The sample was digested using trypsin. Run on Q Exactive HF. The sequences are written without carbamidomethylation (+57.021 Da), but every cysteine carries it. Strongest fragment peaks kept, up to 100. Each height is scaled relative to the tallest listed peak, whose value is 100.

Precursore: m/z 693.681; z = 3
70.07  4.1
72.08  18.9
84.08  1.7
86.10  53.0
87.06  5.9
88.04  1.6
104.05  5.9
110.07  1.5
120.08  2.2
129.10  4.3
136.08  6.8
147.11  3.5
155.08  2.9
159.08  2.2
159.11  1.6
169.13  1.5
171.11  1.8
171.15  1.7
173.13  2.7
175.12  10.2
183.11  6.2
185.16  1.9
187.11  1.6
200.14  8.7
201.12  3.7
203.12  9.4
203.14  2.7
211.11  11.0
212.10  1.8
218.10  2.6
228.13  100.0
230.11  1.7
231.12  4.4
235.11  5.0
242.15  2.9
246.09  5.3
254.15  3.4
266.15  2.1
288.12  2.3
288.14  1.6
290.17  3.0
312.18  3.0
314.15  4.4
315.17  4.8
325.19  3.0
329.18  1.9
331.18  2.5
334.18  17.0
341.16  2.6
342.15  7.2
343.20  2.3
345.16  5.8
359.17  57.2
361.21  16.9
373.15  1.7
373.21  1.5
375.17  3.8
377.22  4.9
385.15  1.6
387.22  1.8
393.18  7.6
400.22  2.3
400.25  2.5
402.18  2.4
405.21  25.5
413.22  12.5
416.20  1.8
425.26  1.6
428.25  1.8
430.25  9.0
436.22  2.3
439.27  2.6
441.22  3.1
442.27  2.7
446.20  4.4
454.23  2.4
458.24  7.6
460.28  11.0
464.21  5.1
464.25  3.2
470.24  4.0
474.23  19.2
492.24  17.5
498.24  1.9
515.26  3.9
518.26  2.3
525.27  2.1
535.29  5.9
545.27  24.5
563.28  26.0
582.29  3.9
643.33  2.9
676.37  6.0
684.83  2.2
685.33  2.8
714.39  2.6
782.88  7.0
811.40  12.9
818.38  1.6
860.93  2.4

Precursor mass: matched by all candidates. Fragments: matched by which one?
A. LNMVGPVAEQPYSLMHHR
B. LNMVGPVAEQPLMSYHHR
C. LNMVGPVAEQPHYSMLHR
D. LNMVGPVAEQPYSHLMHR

Option C: LNMVGPVAEQPHYSMLHR. Matched fragment ions of the b and y series: 10 for A, 10 for B, 12 for C and 10 for D.

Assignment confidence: 99%
Matched peaks: 228.13 b2; 359.17 b3; 86.10 imm(L/I); 72.08 imm(V); 811.40 y14++; 211.11 b2-NH3; 175.12 y1; 203.12 internal MV-CO; 430.25 a4; 200.14 a2; 458.24 b4; 342.15 b3-NH3; 782.88 y13++; 136.08 imm(Y); 87.06 imm(N); 104.05 imm(M); 345.16 internal NMV; 246.09 internal NM; 231.12 internal MV; 70.07 imm(P); 515.26 b5; 254.15 internal VGP; 441.22 b4-NH3; 312.18 y2; 325.19 internal GPVA; 155.08 internal GP; 643.33 y5; 685.33 y11++ isotope; 341.16 b3-H2O; 218.10 internal NM-CO; 331.18 a3; 402.18 internal NMVG; 860.93 y15++; 684.83 y11++; 525.27 internal PVAEQ; 498.24 b5-NH3; 171.11 internal VA; 288.14 internal MVG; 425.26 y3; 110.07 imm(H)